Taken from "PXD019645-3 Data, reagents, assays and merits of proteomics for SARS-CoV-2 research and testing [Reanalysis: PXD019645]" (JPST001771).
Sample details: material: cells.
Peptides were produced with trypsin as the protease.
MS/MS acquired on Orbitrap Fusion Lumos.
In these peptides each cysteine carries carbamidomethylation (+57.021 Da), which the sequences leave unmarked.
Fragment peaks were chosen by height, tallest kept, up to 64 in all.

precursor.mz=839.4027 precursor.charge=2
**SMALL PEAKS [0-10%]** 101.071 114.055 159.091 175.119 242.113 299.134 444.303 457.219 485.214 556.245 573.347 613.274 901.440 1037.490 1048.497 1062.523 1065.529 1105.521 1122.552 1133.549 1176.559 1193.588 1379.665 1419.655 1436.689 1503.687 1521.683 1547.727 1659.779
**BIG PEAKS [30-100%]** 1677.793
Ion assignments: y1 175.12; y3 444.30; y4 573.35; y8 1065.53; y9 1122.55; y10 1193.59; y11 1379.67; y12 1436.69; b1 114.06; b2 242.11; b3 299.13; b4 485.21; b5 556.25; b6 613.27; b13 1503.69; y7-NH3 901.44; y8-NH3 1048.50; y9-NH3 1105.52; y10-NH3 1176.56; y12-NH3 1419.66; y13-NH3 1547.73; a4 457.22; precursor 1677.79; Q immonium 101.07; W immonium 159.09
Assignment: [Acetyl]-AQGWAGFSEEELRR
Confidence: 99%
Runners-up: n/a
PTMs: acetylation on the N-terminus; Formula: C73H108N22O24; Precursor error: +0.1 ppm; Explained intensity: 94%; Bond coverage: 9 of 13; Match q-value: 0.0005; Neutral mass: 1676.791 Da; Stretches of unproven order: F7-E10, L12-R13